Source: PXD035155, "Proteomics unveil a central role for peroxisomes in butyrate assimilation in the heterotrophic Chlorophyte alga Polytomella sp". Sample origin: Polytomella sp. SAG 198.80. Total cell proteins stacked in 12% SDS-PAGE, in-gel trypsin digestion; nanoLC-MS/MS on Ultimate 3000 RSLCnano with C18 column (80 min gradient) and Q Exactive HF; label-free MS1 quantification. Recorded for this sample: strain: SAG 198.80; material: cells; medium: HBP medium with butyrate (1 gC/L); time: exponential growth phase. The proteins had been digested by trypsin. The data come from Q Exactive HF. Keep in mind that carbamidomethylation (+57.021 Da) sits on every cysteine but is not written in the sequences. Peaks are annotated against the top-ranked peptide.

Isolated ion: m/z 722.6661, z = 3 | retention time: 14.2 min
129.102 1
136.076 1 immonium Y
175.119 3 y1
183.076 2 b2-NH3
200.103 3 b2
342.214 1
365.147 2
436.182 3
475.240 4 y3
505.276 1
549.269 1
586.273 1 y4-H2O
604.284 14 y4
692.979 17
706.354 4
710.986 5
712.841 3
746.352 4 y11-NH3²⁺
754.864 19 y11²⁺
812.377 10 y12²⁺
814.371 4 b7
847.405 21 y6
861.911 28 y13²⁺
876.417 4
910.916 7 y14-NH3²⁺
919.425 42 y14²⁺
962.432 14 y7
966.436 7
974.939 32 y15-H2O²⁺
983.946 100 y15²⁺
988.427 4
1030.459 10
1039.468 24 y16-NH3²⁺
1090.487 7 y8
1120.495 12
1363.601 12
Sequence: AQEDVDRVYQDKDEWNR
Reliability: almost certain, 99%
Calculated mass: 2164.9774 Da
Error: -0.4 ppm
Share of listed intensity explained: 80%
Cleavages seen: 12 of 16
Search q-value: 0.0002
Order not fixed by the main ion series: A1-Q2, V8-Y9, K12-D13, W15-N16